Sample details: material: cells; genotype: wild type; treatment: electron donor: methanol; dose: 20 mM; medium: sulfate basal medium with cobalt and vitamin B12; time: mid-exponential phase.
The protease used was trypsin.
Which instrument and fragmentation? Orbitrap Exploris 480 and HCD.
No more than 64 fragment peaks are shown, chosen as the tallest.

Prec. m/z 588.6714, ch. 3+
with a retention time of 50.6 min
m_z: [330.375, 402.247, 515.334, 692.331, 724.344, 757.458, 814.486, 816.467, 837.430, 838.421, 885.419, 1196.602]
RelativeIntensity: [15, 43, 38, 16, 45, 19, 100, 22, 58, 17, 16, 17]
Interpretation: LDHLMNLIGELIINR (confidence 0.90)
Modifications: none; Formula: C78H134N22O22S; Calculated mass: 1762.9764 Da; Precursor error: +9.1 ppm; Intensity explained: 75%; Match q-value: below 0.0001; Measured neutral mass: 1762.992 Da
Matched peaks: 402.247 -> y3, 515.334 -> y4, 757.458 -> y6, 814.486 -> y7, 724.344 -> b6, 837.430 -> b7